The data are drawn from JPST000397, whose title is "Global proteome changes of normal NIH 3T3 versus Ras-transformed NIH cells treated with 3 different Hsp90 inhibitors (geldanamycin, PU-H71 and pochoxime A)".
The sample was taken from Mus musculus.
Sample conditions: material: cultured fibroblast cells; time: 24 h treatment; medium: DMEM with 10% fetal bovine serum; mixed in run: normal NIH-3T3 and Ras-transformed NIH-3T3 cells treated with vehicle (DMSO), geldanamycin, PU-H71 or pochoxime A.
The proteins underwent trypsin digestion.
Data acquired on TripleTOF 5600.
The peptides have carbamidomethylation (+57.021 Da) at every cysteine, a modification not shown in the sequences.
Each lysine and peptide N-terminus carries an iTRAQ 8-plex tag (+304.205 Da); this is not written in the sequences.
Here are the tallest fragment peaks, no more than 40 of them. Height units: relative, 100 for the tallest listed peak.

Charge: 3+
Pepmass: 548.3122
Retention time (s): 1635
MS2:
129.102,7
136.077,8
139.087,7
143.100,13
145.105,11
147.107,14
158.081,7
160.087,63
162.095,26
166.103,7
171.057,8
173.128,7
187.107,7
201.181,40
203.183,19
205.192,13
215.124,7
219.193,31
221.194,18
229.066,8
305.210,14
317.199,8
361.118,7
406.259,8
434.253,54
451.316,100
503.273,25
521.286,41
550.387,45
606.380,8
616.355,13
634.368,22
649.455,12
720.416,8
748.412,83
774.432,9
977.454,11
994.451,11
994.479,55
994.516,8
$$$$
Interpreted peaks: 305.210 [cleaved tag], 361.118 [internal-NMD], 406.259 [a1], 434.253 [b1], 451.316 [y1], 503.273 [b2-H2O], 521.286 [b2], 550.387 [y2], 606.380 [a3], 616.355 [b3-H2O], 634.368 [b3], 649.455 [y3], 720.416 [a4], 748.412 [b4], 977.454 [b6-NH3], 994.479 [b6]
Putative peptide: ESLNMDVVK [near certain]
Modified residues: only the fixed ones
Monoisotopic mass: 1641.9221 Da
Error: -4.5 ppm
Measured neutral mass: 1641.915 Da